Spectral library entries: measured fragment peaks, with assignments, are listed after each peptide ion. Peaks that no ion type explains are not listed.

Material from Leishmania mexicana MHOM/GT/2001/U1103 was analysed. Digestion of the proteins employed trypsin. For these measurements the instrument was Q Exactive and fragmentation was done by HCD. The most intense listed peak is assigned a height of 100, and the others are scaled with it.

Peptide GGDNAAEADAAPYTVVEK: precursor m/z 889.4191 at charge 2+
230.077	38	b3
258.109	17	internal ADA
258.144	31	y2-H2O
272.125	16	internal AAE
276.155	34	y2
287.097	11	internal GDN
301.114	33	internal DNA
327.093	31	b4-NH3
344.121	13	b4
344.160	89	internal PYT-H2O
362.170	44	internal PYT
375.222	29	y3
398.131	47	b5-NH3
415.157	50	b5
461.238	58	internal PYTV
469.166	16	b6-NH3
474.291	39	y4
486.194	12	b6
560.304	27	internal PYTVV
575.343	34	y5
835.456	100	y7
977.531	33	y9
1292.642	14	y12
Posterior probability: 0.99

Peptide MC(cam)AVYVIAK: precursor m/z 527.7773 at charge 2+
200.139	18	y2-H2O
201.123	7	y2-NH3
218.150	65	y2
264.083	16	a2
284.199	5	internal VIA
292.078	42	b2
331.144	70	internal C(cam)AV
331.233	49	y3
334.176	100	internal AVY
362.209	28	internal VYV
363.114	27	b3
376.221	21	internal YVI
430.302	24	y4
433.245	51	internal AVYV
494.208	38	internal C(cam)AVY
593.364	44	y5
692.433	26	y6
763.474	34	y7
923.498	9	y8
Posterior probability: 0.99

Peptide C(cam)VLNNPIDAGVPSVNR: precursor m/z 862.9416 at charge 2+
228.134	12	internal LN
229.094	8	internal NN
232.111	95	a2
260.106	55	b2
266.150	3	internal VPS-H2O
272.135	3	y2-NH3
284.161	4	internal VPS
289.162	3	y2
325.187	5	internal NPI
326.173	17	internal PID
327.204	3	internal VLN
342.178	10	internal LNN
373.189	20	b3
454.228	5	internal PIDAG
457.247	2	y4-H2O
458.235	3	y4-NH3
475.264	3	y4
487.234	10	b4
555.288	23	y5-NH3
572.315	95	y5
583.268	3	b5-H2O
584.253	4	b5-NH3
601.284	4	b5
671.386	5	y6
728.402	35	y7
782.412	3	y8-NH3
799.442	88	y8
914.472	47	y9
1027.556	13	y10
1107.589	5	y11-NH3
1124.601	100	y11
1221.635	4	y12-NH3
1238.651	21	y12
1335.660	4	y13-NH3
1352.675	21	y13
1465.762	12	y14
Posterior probability: 0.99

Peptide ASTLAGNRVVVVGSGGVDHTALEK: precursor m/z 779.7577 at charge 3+
187.144	31	internal TL-CO
199.144	12	internal VV
215.140	9	internal TL
239.114	9	internal HT
242.113	91	b3-H2O
253.093	20	internal DH
258.145	28	y2-H2O
260.125	9	b3
276.155	19	y2
355.199	19	b4-H2O
389.239	22	y3
427.237	9	b9-NH3^2+
460.277	23	y4
561.321	30	y5
698.386	42	y6
771.412	29	b8
813.413	47	y7
842.484	21	a9
870.480	35	b9
912.478	19	y8
941.549	30	a10
969.543	100	b10
974.525	9	y20-NH3^2+
983.032	9	y20^2+
1026.516	37	y10
1040.629	53	a11
1068.614	84	b11
1139.689	11	a12
1152.581	12	y12-H2O
1167.691	20	b12
1170.582	75	y12
1269.649	31	y13
Posterior probability: 0.99